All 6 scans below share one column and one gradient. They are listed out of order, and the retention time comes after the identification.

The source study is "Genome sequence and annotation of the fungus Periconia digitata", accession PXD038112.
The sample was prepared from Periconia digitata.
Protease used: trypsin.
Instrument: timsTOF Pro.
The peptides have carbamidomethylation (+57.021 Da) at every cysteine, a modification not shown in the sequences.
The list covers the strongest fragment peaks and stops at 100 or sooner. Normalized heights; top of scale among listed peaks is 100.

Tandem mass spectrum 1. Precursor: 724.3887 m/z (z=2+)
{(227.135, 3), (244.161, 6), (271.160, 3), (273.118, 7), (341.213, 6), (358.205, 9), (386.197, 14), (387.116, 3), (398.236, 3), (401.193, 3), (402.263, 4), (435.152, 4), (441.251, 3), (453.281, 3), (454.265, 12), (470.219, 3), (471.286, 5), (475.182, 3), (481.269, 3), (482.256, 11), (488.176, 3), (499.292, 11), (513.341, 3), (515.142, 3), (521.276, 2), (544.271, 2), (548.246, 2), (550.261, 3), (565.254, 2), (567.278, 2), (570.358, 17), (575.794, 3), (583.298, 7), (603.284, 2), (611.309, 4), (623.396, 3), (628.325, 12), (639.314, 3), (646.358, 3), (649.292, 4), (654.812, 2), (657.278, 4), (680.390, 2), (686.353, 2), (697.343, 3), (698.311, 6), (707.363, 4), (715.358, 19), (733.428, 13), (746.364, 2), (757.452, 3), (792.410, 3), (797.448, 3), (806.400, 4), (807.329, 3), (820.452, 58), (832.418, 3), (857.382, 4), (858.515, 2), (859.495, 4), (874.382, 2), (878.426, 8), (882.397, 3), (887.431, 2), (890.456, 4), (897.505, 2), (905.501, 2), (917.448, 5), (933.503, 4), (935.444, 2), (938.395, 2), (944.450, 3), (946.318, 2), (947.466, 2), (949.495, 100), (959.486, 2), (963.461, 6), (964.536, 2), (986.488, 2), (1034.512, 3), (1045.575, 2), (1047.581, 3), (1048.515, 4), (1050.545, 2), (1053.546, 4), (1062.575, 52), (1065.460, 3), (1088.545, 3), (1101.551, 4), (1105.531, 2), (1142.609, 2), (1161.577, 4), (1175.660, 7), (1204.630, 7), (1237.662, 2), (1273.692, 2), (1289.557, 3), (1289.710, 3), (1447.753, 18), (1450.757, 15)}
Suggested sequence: SANLLESYGIGVPK (prob. 99%)
Assigned peaks:
y2-NH3 227.135
y2 244.161
b3 273.118
a4 358.205
b4 386.197
b5-H2O 481.269
b5-NH3 482.256
b5 499.292
y5 513.341
y6 570.358
b6-NH3 611.309
b6 628.325
b7-H2O 697.343
b7 715.358
y7 733.428
y8 820.452
b8 878.426
b9-H2O 917.448
b9 935.444
y9 949.495
y10-NH3 1045.575
b10 1048.515
y10 1062.575
b11-NH3 1088.545
b11 1105.531
y11 1175.660
b12 1204.630
y12 1289.710
Elution time: 33.2 minutes

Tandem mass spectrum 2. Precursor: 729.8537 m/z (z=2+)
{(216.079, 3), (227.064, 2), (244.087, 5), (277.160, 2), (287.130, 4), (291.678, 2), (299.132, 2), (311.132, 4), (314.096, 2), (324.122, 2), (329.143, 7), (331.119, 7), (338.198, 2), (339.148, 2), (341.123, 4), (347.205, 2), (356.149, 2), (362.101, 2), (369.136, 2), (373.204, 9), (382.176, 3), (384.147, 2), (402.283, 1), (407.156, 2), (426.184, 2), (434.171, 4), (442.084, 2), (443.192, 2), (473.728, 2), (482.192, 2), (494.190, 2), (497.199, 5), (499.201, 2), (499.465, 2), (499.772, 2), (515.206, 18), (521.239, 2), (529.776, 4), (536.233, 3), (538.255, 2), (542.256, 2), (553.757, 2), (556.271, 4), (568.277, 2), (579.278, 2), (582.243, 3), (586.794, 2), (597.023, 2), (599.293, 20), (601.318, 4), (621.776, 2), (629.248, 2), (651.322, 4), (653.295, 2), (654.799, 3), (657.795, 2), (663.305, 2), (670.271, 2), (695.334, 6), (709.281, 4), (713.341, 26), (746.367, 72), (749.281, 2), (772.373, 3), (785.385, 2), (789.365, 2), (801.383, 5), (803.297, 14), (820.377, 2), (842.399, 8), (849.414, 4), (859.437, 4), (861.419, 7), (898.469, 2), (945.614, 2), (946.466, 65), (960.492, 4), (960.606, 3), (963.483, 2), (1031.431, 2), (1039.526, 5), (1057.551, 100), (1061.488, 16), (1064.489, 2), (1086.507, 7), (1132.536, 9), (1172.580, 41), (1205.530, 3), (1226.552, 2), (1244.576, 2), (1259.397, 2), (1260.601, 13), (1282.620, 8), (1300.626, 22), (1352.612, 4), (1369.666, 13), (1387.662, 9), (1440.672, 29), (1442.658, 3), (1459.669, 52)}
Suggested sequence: ASQDPTIFPEPEK (prob. 99%)
Assigned peaks:
b3 287.130
y3 373.204
b4-H2O 384.147
b5-NH3 482.192
b5 499.201
b6-H2O 582.243
y10++ 586.794
y5 599.293
b7-H2O 695.334
b7 713.341
y6 746.367
b8-H2O 842.399
y7 859.437
y8 960.492
y9-H2O 1039.526
y9 1057.551
b10 1086.507
y10 1172.580
y11-H2O 1282.620
y11 1300.626
y12-H2O 1369.666
y12 1387.662
Elution time: 25.2 minutes

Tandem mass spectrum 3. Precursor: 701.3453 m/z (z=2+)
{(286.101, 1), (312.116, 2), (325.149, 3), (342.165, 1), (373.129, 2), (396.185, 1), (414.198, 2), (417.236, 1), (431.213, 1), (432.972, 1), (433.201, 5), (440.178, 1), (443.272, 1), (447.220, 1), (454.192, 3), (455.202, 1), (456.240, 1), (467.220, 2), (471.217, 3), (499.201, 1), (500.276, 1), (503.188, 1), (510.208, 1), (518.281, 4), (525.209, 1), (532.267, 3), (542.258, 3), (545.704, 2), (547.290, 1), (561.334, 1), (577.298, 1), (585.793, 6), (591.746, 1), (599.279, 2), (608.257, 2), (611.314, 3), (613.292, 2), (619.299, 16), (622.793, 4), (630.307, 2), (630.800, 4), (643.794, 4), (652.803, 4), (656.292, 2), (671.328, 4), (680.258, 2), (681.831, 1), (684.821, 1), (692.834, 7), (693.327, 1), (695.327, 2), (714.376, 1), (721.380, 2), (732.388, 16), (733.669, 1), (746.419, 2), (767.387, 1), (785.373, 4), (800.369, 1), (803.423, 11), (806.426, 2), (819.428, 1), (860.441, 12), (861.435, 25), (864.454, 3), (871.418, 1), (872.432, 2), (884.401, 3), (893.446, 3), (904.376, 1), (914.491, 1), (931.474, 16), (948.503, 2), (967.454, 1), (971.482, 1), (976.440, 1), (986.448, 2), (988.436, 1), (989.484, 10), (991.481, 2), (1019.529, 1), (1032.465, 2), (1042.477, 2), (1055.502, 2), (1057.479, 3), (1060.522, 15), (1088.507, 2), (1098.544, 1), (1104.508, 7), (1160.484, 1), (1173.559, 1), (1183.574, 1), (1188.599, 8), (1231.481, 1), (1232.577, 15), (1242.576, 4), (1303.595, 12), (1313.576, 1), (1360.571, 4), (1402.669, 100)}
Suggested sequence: AAAQEAGGDLTIER (prob. 99%)
Assigned peaks:
b4-NH3 325.149
b5-NH3 454.192
b5 471.217
y4-H2O 500.276
b6 542.258
y11-H2O++ 585.793
b7 599.279
y12++ 630.307
b8 656.292
prec-NH3++ 692.834
y6 746.419
y7 803.423
y8 860.441
b10 884.401
y9 931.474
b11-H2O 967.454
y10 1060.522
b12 1098.544
y11 1188.599
y12-NH3 1242.576
Elution time: 16.9 minutes

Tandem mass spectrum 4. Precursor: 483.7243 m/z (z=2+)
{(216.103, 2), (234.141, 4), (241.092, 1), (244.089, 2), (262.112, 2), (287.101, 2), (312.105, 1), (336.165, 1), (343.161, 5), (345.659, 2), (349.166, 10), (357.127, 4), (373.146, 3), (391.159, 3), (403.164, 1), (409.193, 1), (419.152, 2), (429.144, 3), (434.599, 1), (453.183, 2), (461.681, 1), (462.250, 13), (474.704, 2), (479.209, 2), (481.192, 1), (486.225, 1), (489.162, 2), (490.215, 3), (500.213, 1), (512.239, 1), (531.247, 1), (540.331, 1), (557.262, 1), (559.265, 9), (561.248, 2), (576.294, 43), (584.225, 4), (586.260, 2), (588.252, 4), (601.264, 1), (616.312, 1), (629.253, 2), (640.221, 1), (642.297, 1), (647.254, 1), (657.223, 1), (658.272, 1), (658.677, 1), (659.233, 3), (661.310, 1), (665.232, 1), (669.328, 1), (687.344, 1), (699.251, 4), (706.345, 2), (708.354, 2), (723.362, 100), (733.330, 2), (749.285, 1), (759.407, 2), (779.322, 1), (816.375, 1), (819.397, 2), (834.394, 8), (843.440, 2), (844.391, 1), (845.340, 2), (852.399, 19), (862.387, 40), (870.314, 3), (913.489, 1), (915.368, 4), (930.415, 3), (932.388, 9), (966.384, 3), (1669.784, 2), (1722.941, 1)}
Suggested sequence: NEFNLDSK (prob. 99%)
Assigned peaks:
y2 234.141
b2 244.089
y3 349.166
b3-H2O 373.146
b3 391.159
y4 462.250
y5-NH3 559.265
y5 576.294
b5-NH3 601.264
y6-NH3 706.345
y6 723.362
y7-H2O 834.394
y7 852.399
Elution time: 15.3 minutes

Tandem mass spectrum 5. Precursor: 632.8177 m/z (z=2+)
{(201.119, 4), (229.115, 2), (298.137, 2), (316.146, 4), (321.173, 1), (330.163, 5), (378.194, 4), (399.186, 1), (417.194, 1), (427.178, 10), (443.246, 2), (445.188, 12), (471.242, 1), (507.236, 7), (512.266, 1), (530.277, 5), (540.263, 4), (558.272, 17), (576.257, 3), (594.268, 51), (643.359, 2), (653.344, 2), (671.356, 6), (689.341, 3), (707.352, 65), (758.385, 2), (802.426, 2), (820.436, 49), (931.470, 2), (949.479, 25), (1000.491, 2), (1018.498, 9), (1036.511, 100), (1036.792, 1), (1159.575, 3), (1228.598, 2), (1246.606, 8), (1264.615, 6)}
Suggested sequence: DISELISEGSSK (prob. 99%)
Assigned peaks:
a2 201.119
b2 229.115
b3-H2O 298.137
b3 316.146
y3 321.173
int ISE 330.163
y4 378.194
a4 417.194
b4-H2O 427.178
int ISEL 443.246
b4 445.188
y5 507.236
a5 530.277
b5-H2O 540.263
b5 558.272
y6-H2O 576.257
y6 594.268
a6 643.359
b6-H2O 653.344
b6 671.356
y7-H2O 689.341
y7 707.352
b7 758.385
y8-H2O 802.426
y8 820.436
y9-H2O 931.470
y9 949.479
y10-H2O 1018.498
y10 1036.511
prec 1264.615
Elution time: 30.2 minutes

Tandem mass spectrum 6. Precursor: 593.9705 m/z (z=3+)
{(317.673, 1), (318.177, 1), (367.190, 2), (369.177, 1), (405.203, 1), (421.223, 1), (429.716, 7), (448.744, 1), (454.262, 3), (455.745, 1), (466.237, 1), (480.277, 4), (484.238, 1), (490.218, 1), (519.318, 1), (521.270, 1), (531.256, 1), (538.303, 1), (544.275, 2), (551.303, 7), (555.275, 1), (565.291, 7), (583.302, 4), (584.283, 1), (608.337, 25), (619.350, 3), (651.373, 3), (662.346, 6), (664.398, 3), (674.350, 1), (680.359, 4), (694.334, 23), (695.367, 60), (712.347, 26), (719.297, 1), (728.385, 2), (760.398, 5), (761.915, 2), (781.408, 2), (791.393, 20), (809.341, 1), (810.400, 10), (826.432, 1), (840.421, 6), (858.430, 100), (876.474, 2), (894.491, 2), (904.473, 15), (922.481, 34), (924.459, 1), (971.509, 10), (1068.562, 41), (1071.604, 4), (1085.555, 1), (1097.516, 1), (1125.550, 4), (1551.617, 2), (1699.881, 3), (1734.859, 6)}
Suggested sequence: EEKPVEPIYSGALGYK (prob. 99%)
Assigned peaks:
y3 367.190
b3-H2O 369.177
b7++ 405.203
y8++ 429.716
int EKPV 454.262
y4 480.277
b4 484.238
b5-H2O 565.291
b5 583.302
y6 608.337
b6-H2O 694.334
y7 695.367
b6 712.347
b7-H2O 791.393
y8-H2O 840.421
y8 858.430
a8 894.491
b8-H2O 904.473
b8 922.481
y9 971.509
y10 1068.562
b9 1085.555
Elution time: 25.5 minutes